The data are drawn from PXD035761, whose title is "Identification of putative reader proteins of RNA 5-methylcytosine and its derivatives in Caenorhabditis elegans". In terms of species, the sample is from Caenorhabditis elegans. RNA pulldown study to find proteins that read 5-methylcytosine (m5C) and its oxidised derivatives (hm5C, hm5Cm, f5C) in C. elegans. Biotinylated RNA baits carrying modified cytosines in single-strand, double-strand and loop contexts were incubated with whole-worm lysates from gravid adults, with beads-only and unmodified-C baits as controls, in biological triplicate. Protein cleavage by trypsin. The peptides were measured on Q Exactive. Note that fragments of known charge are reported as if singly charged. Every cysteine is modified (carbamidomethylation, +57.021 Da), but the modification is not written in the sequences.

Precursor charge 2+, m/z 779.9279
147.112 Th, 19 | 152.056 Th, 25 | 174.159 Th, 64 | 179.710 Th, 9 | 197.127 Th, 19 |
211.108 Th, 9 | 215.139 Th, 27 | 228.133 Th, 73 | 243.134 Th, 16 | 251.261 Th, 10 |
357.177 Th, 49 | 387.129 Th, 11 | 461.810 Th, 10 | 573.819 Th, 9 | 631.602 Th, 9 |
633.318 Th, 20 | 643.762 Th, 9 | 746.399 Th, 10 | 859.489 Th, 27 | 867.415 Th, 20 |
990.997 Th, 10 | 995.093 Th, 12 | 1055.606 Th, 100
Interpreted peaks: 147.11: y1+ +K | 633.32: y7+ | 746.40: y8+ +I | 859.49: y9+ +L | 1055.61: y11+ +PV | 228.13: b2+ +VQ | 357.18: b3+ +E | 211.11: b2-NH3+ | 197.13: internal-PV
ID: VQEFPVLIGSGIN(deam)GK
Assignment confidence: 75%
Close rivals: other 25%
Neutral mass: 1557.841 Da